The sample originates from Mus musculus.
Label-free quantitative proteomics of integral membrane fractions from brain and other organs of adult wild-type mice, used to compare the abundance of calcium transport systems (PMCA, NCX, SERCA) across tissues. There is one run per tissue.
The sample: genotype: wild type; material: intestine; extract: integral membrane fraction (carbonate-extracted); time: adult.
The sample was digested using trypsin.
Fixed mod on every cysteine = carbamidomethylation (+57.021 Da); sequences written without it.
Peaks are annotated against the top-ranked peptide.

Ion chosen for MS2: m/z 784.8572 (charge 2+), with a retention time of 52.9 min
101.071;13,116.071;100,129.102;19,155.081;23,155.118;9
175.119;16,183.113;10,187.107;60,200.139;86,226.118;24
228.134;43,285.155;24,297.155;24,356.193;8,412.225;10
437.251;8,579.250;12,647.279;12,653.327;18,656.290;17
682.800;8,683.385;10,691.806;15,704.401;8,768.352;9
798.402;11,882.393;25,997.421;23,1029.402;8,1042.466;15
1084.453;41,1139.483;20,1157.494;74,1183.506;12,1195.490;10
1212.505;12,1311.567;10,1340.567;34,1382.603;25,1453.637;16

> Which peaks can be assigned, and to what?
  116.071 y1 +P
  187.107 y2 +A
  798.402 b7
  1042.466 b9 +ED
  1157.494 b10 +D
  579.250 b10^2+
  1311.567 b12 +PG
  656.290 b12^2+
  1382.603 b13 +A
  691.806 b13^2+
  1453.637 b14 +A
  297.155 y4-H2O
  1139.483 b10-H2O
  647.279 b12-H2O^2+
  682.800 b13-H2O^2+
  155.081 internal PG
  226.118 internal PGA
  101.071 immonium Q

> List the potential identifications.
KPDQTLDEDDPGAAP [near certain, 99%]